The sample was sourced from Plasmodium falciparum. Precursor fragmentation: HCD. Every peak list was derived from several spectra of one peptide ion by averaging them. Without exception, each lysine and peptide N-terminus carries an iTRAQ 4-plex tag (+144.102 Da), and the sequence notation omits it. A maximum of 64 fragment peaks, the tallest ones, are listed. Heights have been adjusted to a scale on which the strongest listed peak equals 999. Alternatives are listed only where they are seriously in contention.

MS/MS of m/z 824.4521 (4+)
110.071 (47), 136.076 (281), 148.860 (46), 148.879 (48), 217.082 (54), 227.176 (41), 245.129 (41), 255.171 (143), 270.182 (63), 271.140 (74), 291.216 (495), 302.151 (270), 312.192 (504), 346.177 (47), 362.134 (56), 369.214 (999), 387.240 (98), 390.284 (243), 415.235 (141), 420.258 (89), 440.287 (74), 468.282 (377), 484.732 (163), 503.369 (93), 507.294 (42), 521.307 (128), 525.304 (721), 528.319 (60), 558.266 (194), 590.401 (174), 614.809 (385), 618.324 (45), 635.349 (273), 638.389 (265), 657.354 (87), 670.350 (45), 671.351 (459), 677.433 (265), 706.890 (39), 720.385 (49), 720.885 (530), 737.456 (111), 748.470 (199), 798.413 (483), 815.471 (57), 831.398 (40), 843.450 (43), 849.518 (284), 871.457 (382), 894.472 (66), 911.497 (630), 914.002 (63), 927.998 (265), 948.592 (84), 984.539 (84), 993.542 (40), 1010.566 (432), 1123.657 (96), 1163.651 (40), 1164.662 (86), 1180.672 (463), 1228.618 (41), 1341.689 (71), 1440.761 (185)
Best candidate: VNSEQEHFLIVPFGLLYSEVTASSLVK
Conf.: 99%
Close rivals: n/a
PTMs: only the fixed ones | Formula: C147[13C]6H240N34[15N]2O44 | Calculated monoisotopic mass: 3293.7791 Da | Share of listed intensity explained: 45% | Cleavages seen: 18 of 26 | Residues the ladder does not order: V1-E6, P12-G14, S18-E19
Peak identities: {"imm. H": 110.071, "imm. Y": 136.076, "internal SE": 217.082, "internal LI": 227.176, "internal PF": 245.129, "y1+": 291.216, "internal PFG": 302.151, "y2+": 390.284, "internal PFGL": 415.235, "b7++": 484.732, "y3+": 503.369, "internal PFGLL": 528.319, "b8++": 558.266, "y4+": 590.401, "b9++": 614.809, "b10++": 671.351, "y5+": 677.433, "b11++": 720.885, "y6+": 748.470, "b6+": 831.398, "y7+": 849.518, "b14++": 871.457, "b15++": 927.998, "y8+": 948.592, "b16++": 984.539, "y10+": 1164.662, "b9+": 1228.618, "b10+": 1341.689, "b11+": 1440.761}